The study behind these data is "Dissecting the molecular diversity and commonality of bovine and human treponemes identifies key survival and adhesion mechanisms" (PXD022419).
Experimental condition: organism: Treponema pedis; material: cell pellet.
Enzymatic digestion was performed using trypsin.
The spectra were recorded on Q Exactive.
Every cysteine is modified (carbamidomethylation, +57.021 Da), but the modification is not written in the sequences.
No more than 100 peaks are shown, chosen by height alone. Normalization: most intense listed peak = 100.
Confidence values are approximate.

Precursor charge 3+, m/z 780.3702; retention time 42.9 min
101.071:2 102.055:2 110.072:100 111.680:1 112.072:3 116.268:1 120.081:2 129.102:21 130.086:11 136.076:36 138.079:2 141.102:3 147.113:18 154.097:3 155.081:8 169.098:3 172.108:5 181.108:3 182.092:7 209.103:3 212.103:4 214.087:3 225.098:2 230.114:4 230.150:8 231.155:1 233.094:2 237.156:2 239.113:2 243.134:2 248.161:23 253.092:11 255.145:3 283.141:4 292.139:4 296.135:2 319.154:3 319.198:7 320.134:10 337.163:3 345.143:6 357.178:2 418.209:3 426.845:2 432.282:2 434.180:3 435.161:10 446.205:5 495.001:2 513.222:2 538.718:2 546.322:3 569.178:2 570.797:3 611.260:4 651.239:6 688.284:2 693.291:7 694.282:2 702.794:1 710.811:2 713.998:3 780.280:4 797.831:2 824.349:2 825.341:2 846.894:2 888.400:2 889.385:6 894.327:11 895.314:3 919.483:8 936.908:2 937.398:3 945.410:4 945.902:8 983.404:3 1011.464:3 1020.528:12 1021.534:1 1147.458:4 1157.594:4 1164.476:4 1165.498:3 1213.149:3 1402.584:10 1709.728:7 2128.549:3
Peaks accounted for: 110.07 is imm H, 248.16 is y2, 129.10 is y1-H2O, 147.11 is y1, 1020.53 is y9, 894.33 is b8-NH3, 130.09 is y1-NH3, 253.09 is int(HD), 435.16 is b4-NH3, 320.13 is b3-NH3, 1402.58 is b13-H2O, 945.90 is b17-NH3++, 919.48 is y8, 230.15 is y2-H2O, 319.20 is y3, 182.09 is b2-H2O, 651.24 is b6-NH3, 172.11 is a2, 1157.59 is y10, 945.41 is b17-H2O++, 1164.48 is b11-H2O, 319.15 is b3-H2O, 434.18 is b4-H2O, 546.32 is y5, 209.10 is int(AH), 1165.50 is b11-NH3, 337.16 is b3, 181.11 is int(AH-CO), 570.80 is y10-NH3++, 432.28 is y4, 824.35 is b15-NH3++, 888.40 is b16-H2O++, 357.18 is int(ENL), 710.81 is b13++, 239.11 is int(HT), 225.10 is int(HD-CO), 101.07 is a1, 233.09 is int(TM), 102.06 is imm E, 243.13 is int(LE), 296.14 is int(SAH), 1021.53 is y9 isotope, 231.16 is y2-H2O isotope
Candidate: QAHDTDENLSAHTMLENLATK (confidence 0.90)
Formula: C96H155N29O37S; Mass error: +1.2 ppm; Bonds covered: 9 of 20; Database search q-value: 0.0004; Residues whose order the peaks leave open: Q1-H3, D4-A11, M14-E16